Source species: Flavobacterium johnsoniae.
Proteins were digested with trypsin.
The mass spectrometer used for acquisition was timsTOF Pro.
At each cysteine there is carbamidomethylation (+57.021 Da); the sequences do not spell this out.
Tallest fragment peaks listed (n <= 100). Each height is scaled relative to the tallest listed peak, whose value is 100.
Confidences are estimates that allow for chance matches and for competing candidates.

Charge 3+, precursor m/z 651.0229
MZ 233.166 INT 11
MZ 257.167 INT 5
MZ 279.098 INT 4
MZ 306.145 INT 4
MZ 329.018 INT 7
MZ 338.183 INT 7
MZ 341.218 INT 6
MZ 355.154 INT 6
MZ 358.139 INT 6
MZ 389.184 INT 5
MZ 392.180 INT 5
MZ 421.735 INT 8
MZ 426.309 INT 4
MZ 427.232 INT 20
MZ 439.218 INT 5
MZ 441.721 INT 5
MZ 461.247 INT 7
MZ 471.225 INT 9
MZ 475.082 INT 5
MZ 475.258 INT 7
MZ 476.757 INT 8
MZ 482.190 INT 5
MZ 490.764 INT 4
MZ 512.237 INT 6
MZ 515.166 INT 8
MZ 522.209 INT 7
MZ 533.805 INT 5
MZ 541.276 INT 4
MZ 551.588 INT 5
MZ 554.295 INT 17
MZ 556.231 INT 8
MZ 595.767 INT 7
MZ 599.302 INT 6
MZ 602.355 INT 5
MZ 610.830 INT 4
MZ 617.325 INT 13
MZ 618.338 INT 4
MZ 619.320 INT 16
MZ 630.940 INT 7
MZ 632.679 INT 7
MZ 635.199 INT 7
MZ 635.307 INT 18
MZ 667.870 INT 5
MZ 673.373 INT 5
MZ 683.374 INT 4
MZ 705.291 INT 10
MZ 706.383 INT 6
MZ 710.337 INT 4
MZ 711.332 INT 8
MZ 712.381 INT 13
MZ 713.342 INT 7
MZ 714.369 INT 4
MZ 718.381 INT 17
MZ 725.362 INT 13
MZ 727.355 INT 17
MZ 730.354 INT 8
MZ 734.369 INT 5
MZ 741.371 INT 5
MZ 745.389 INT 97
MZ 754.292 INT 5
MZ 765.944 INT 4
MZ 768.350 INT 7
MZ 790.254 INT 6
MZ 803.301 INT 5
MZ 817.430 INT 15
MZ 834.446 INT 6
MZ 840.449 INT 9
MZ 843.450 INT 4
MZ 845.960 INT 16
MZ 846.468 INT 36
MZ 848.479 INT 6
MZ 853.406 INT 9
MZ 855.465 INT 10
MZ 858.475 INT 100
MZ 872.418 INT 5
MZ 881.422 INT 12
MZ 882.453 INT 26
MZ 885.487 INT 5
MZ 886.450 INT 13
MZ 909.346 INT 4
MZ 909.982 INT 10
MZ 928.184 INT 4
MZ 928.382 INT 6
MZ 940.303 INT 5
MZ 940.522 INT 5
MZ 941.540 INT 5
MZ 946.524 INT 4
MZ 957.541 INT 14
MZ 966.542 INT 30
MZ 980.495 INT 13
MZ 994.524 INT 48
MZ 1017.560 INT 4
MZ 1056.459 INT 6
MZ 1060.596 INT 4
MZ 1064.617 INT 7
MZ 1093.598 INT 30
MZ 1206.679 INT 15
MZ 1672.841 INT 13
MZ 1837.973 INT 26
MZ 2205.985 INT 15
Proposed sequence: IFVDKDYLVIQNDLQK
Confidence: very high
PTMs: none
Chemical formula: C90H143N21O27
Calculated mass: 1950.0462 Da
Mass error: +0.3 ppm
Bonds covered: 8 of 15
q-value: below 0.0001
From protein: 2TM domain-containing protein (SAMN05444388_102487, A0A1M6WWH5)
Species: Flavobacterium johnsoniae
Fragment assignments: 858.475 y7; 745.389 y6; 994.524 b8; 1093.598 b9; 1837.973 y15; 718.381 b6; 845.960 y14²⁺; 1206.679 b10; 957.541 y8; 617.325 y5; 233.166 a2; 840.449 y7-H2O; 471.225 internal IQND; 475.258 b4; 341.218 internal VIQ; 358.139 internal QND; 667.870 b11²⁺; 940.522 y8-NH3